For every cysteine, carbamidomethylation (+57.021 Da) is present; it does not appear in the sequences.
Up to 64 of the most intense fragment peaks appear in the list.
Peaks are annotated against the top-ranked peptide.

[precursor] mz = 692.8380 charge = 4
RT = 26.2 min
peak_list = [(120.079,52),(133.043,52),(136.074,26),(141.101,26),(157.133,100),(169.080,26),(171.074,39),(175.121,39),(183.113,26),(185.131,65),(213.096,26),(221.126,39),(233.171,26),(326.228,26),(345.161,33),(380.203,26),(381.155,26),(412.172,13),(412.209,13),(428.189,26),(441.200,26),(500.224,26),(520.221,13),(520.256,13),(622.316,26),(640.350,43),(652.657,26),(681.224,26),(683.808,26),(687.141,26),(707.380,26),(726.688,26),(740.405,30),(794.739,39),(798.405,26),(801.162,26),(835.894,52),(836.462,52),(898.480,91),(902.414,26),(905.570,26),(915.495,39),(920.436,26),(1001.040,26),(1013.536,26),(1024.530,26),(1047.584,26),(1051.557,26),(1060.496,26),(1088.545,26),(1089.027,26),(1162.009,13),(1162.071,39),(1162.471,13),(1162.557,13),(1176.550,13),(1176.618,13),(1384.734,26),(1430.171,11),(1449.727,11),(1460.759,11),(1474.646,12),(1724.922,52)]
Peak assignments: 175.121 = y1 | 640.350 = y6 | 915.495 = y8 | 1724.922 = y16 | 898.480 = y17(2+) | 652.657 = y18(3+) | 1088.545 = y20(2+) | 1162.071 = y21(2+) | 185.131 = b2 | 345.161 = b3 | 428.189 = b4-18 | 157.133 = a2 | 120.079 = imm(F) | 133.043 = imm(C(cam)) | 136.074 = imm(Y)
Top candidate: AICTFGYCAGPGEKVELFQGITHGR - 90%
Calculated monoisotopic mass: 2767.3210 Da | Precursor error: +0.7 ppm | Bond coverage: 10 of 24 | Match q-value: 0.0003 | Measured neutral mass: 2767.323 Da

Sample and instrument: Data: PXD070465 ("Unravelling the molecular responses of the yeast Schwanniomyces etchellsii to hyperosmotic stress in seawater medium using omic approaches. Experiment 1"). Experimental condition: organism: Schwanniomyces etchellsii; strain: CECT 11406; material: yeast cells. Protease for the digest: trypsin. What were the spectra measured on? TripleTOF 6600+.